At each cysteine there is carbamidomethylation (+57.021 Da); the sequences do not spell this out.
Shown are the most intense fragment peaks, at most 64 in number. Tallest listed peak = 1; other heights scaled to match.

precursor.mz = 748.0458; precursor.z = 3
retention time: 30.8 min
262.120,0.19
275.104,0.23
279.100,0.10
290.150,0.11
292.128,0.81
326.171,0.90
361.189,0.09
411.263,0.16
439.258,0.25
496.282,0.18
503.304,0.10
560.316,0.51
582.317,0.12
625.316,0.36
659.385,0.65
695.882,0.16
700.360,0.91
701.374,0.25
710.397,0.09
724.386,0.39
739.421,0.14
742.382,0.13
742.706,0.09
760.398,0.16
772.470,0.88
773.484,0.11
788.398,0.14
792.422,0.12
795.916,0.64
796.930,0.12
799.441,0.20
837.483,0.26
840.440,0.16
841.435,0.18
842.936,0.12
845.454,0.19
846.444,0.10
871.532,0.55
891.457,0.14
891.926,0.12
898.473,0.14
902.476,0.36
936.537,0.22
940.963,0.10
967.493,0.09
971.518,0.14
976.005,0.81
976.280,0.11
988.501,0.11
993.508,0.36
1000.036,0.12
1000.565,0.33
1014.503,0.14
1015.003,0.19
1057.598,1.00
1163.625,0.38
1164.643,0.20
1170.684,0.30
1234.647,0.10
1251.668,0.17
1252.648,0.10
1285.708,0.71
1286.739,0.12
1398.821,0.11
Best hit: YQFNVAENIGLGHVPALEDR - almost certain, 99%
PTMs: none | Molecular formula: C100H152N28O31 | Precursor error: -1.0 ppm | Share of listed intensity explained: 33% | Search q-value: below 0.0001
Explained peaks:
| m/z | ion |
|---|---|
| 275.10 | b2-NH3 |
| 290.15 | y2 |
| 292.13 | b2 |
| 361.19 | internal FNV |
| 582.32 | y11 2+ |
| 695.88 | y13 2+ |
| 700.36 | y6 |
| 742.38 | precursor-NH3 3+ |
| 760.40 | y14 2+ |
| 795.92 | y15 2+ |
| 799.44 | y7 |
| 845.45 | y16 2+ |
| 902.48 | y17 2+ |
| 967.49 | y18-NH3 2+ |
| 976.01 | y18 2+ |
| 993.51 | y9 |
| 1163.63 | y11 |

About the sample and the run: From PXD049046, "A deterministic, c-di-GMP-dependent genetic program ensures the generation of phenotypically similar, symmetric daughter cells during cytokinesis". The material is from Myxococcus xanthus. The sample: material: cells; treatment: biotin 100 µM and cephalexin 35 µg/ml; time: 4 h; medium: 1% CTT liquid medium; extract: streptavidin enrichment of biotinylated proteins, on-bead tryptic digest. The protease used was trypsin. Setup: Orbitrap Exploris 480, HCD.